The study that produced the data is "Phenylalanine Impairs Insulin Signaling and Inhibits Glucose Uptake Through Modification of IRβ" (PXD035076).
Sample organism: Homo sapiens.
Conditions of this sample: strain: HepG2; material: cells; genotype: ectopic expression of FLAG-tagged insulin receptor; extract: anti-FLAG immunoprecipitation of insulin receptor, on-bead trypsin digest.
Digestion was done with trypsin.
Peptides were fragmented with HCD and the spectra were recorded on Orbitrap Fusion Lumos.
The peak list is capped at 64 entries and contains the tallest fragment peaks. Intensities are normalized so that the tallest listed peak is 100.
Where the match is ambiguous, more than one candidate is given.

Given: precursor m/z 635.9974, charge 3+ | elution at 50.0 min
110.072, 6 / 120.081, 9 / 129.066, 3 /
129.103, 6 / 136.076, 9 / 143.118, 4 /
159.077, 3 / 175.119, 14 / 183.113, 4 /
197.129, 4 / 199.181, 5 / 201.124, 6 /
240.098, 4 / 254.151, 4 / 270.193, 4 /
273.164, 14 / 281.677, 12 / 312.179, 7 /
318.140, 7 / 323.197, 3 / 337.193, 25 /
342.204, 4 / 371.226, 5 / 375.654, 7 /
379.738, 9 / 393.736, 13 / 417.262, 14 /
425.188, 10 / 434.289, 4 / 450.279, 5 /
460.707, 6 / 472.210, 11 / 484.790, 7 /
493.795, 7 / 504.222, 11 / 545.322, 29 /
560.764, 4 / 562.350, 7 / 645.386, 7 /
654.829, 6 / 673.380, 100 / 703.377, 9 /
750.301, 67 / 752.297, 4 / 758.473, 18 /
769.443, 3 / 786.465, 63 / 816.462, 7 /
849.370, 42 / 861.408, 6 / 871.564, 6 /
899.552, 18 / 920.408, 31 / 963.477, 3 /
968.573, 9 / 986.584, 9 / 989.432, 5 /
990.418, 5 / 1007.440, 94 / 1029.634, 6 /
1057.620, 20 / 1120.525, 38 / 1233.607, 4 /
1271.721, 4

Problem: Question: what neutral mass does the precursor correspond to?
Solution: 1904.970 Da, the result of (m/z minus 1.00728) times 3.

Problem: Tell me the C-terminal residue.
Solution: The residue is arginine (R).

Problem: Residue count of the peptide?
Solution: It has 15 residues.

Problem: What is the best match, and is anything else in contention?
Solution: RLFQQILSAVDYC(+57.02)HR, 99%

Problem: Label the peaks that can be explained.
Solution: {"110.072": "Imm-H", "120.081": "Imm-F", "136.076": "Imm-Y", "159.077": "SA internal", "175.119": "y1", "183.113": "LS-H2O internal", "201.124": "LS internal", "270.193": "b2", "273.164": "b4++", "312.179": "y2", "318.140": "y4++", "337.193": "b5++", "375.654": "y5++", "393.736": "b6++", "417.262": "b3", "425.188": "y6++", "450.279": "b7++", "460.707": "y7++", "472.210": "y3", "484.790": "b8-H2O++", "493.795": "b8++", "504.222": "y8++", "545.322": "b4", "560.764": "y9++", "645.386": "a5", "673.380": "b5", "750.301": "y5", "758.473": "a6", "769.443": "b6-NH3", "786.465": "b6", "849.370": "y6", "899.552": "b7", "920.408": "y7", "968.573": "b8-H2O", "986.584": "b8", "989.432": "y8-H2O", "990.418": "y8-NH3", "1007.440": "y8", "1057.620": "b9", "1120.525": "y9", "1233.607": "y10", "1271.721": "b11"}

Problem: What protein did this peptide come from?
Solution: 5'-AMP-activated protein kinase catalytic subunit alpha-2 (PRKAA2, P54646), residues 118 to 132.

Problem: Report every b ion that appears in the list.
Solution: b2, b3, b4, b5, b6, b7, b8, b9 and b11.